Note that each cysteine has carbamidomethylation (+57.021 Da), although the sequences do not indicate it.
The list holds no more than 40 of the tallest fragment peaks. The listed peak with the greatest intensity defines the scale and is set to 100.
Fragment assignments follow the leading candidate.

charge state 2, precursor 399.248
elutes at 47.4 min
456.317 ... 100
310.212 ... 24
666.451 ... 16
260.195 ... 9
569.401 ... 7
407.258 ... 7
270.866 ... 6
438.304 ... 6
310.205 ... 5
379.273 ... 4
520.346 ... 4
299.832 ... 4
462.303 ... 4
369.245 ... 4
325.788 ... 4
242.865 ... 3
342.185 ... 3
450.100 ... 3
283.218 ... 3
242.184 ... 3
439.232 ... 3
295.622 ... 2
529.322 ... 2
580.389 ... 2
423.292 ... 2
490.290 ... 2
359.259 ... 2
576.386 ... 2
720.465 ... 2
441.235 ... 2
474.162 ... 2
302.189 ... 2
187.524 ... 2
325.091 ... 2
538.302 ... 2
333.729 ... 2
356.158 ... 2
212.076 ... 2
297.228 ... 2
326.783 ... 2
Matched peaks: 260.195 = y(2) | 359.259 = y(3) | 456.317 = y(4) | 569.401 = y(5) | 666.451 = y(6) | 333.729 = y(6) 2+ | 342.185 = b(3) | 439.232 = b(4) | 538.302 = b(5) | 242.184 = y(2)-H2O | 438.304 = y(4)-H2O | 310.212 = internal IPV | 423.292 = internal IPVI | 520.346 = internal PIPVI
Best candidate: MPIPVIK (99%)
Chemical formula: C38H68N8O8S
Theoretical neutral mass: 796.4881 Da
Bonds covered: 5 of 6
Taxon: Bos taurus
Order taken from the database: I6-K7

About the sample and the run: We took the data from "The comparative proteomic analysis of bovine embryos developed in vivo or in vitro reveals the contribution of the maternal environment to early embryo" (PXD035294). Sample: Bos taurus. Sample conditions: material: pool of 4 embryos; time: 8-12 cell stage. The sample was digested using trypsin. Measurements were performed with timsTOF as the instrument.